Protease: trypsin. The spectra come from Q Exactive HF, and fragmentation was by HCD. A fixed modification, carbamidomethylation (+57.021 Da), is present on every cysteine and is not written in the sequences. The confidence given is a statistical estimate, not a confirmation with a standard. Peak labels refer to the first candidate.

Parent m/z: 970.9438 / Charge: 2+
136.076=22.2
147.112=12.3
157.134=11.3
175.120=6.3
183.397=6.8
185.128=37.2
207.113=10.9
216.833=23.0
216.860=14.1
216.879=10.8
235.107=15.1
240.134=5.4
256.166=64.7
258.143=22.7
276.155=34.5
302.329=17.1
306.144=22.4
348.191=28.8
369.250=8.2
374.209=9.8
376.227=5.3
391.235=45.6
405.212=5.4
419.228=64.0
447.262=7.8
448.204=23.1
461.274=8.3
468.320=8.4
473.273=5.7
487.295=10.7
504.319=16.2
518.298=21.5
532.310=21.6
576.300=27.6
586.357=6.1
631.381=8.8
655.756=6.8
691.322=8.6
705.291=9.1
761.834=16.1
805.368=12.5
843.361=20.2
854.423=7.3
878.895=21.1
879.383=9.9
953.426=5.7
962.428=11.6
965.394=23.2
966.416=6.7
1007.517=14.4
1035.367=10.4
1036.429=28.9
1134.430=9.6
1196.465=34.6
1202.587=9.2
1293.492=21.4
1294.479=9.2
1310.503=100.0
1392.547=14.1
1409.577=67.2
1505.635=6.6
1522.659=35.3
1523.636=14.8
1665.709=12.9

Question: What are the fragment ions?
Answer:
- y1 +K, 147.112
- y2 +E, 276.155
- y4 +GD, 448.204
- y5 +K, 576.300
- y6 +D, 691.322
- y7 +N, 805.368
- y8 +C, 965.394
- y9 +A, 1036.429
- y10 +C, 1196.465
- y11 +N, 1310.503
- y11(2+), 655.756
- y12 +V, 1409.577
- y12(2+), 705.291
- y13 +L, 1522.659
- y13(2+), 761.834
- y14(2+) +Y, 843.361
- y15(2+) +A, 878.895
- b2 +LA, 185.128
- b3 +A, 256.166
- b4 +Y, 419.228
- b5 +L, 532.310
- b6 +V, 631.381
- b15, 1665.709
- y2-18, 258.143
- y11-17, 1293.492
- y12-17, 1392.547
- y13-17, 1505.635
- a2, 157.134
- a4, 391.235
- a5, 504.319
- prec-17(2+), 962.428
- internal AY-28, 207.113
- internal AY, 235.107
- internal AAY, 306.144
- internal AYL, 348.191
- internal AYLV, 447.262
- Imm-Y, 136.076

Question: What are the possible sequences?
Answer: LAAYLVNCACNDKGDEK (prob. 99%)